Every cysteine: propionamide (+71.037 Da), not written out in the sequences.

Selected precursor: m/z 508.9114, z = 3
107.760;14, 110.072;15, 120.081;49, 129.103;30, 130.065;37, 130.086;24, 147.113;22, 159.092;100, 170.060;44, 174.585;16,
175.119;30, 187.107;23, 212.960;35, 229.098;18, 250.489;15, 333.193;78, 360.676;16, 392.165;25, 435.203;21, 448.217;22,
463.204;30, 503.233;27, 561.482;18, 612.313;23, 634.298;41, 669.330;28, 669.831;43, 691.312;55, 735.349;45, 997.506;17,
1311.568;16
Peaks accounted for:
147.113 y1
333.193 y2
448.217 y3
634.298 y4
735.349 y5
463.204 b4
691.312 b6
129.103 y1-H2O
130.086 y1-NH3
435.203 a4
503.233 prec-NH3^3+
392.165 internal PMY
159.092 immonium W
Potential peptides: {"APMYLDVTWDWK": "firm, 99%"}
Chemical formula: C73H101N15O19S
Error: +0.3 ppm
Explained intensity: 53%
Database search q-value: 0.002
Source protein: Methyltransferase-like 26 (METTL26, Q32KX8)
Measured neutral mass: 1523.712 Da
Order not shown by the fragments: A1-Y4, L5-D6

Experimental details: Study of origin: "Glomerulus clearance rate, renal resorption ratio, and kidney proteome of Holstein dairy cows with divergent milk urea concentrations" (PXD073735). The biological material was derived from Bos taurus. The study asks why Holstein dairy cows with high milk urea concentrations have lower renal clearance of urea, uric acid and creatinine. It compares renal clearance and the kidney cortex and medulla proteome of 9 high-milk-urea cows with 9 low-milk-urea cows kept on the same diet. Conditions of this sample: strain: German Holstein; material: kidney cortex and medulla; medium: total mixed ration, 15% crude protein. Digestion protease: trypsin. Instrument: Q Exactive HF.